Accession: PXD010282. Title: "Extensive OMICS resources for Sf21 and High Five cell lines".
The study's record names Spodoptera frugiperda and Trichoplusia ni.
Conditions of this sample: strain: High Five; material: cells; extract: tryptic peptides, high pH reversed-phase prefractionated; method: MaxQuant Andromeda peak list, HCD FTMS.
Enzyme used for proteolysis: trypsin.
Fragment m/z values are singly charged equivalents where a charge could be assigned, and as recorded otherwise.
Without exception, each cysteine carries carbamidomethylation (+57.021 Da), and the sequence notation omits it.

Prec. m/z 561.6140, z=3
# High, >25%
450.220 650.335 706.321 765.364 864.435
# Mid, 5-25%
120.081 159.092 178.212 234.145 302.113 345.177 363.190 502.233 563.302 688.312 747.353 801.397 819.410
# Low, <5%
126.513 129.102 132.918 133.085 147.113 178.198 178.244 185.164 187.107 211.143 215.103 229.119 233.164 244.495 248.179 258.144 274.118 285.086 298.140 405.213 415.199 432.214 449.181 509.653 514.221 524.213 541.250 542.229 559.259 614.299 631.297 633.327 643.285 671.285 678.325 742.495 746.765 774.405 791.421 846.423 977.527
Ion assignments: 147.113 [y1+ +K]; 234.145 [y2+ +S]; 363.190 [y3+ +E]; 450.220 [y4+ +S]; 563.302 [y5+ +L]; 650.335 [y6+ +S]; 765.364 [y7+ +D]; 864.435 [y8+ +V]; 977.527 [y9+ +L]; 302.113 [b2+ +WD]; 415.199 [b3+ +L]; 559.259 [b5+ +GS]; 706.321 [b6+ +F]; 819.410 [b7+ +L]; 129.102 [y1-H2O+]; 345.177 [y3-H2O+]; 432.214 [y4-H2O+]; 747.353 [y7-H2O+]; 846.423 [y8-H2O+]; 541.250 [b5-H2O+]; 688.312 [b6-H2O+]; 801.397 [b7-H2O+]; 274.118 [a2+]; 678.325 [a6+]; 187.107 [internal-VD-CO]; 215.103 [internal-VD]; 229.119 [internal-DL]; 258.144 [internal-LGS]; 405.213 [internal-LGSF]; 120.081 [Imm-F]; 159.092 [Imm-W]
Top hit: WDLGSFLVDSLSESK
Est. probability: 99%
Elemental formula: C76H115N17O26
Theoretical neutral mass: 1681.8199 Da
Precursor mass error: +0.2 ppm
Explained intensity: 84%
Neutral mass: 1681.820 Da